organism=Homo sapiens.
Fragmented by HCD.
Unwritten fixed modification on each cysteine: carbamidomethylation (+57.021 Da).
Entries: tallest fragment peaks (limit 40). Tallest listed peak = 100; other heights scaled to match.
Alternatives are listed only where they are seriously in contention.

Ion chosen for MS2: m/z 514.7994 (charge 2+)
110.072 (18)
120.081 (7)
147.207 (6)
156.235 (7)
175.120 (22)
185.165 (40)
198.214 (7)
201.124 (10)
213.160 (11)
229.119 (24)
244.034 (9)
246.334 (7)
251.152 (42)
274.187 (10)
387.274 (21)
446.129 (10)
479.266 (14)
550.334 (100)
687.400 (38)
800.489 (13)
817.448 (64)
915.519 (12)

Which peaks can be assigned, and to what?
175.120 (y1) | 274.187 (y2) | 387.274 (y3) | 550.334 (y4) | 687.400 (y5) | 800.489 (y6) | 915.519 (y7) | 229.119 (b2) | 479.266 (b4) | 201.124 (a2) | 185.165 (int. IV-28) | 213.160 (int. IV) | 251.152 (int. LH) | 110.072 (Imm-H)

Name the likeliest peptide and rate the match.
* IDLHYIVR: confident

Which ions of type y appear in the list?
y1, y2, y3, y4, y5, y6 and y7.

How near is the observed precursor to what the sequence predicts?
The calculated m/z is 514.7980, so the error is +2.7 ppm.

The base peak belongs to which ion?
The ion at m/z 550.334 is y4, corresponding to the last 4 residues (YIVR), charge 1+.